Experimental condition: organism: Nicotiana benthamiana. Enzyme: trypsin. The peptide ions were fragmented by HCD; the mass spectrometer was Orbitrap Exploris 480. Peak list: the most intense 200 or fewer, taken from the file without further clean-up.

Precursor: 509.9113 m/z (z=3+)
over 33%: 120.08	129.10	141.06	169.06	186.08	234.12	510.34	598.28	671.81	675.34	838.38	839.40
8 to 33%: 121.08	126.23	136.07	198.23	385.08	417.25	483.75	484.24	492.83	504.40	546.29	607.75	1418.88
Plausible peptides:
- ANFNDKYEENRK, probability 99%
Formula: C65H98N20O23; Precursor error: +0.5 ppm; Cleavages seen: 7 of 11; Order not fixed by the main ion series: A1-N2, N4-D5, N10-K12
Explained peaks:
838.38	y6
129.10	y1-18
120.08	immonium F
671.81	y10^2
598.28	y9^2
186.08	b2
675.34	y5
169.06	b2-17
546.29	y4
483.75	y7^2
417.25	y3
136.07	immonium Y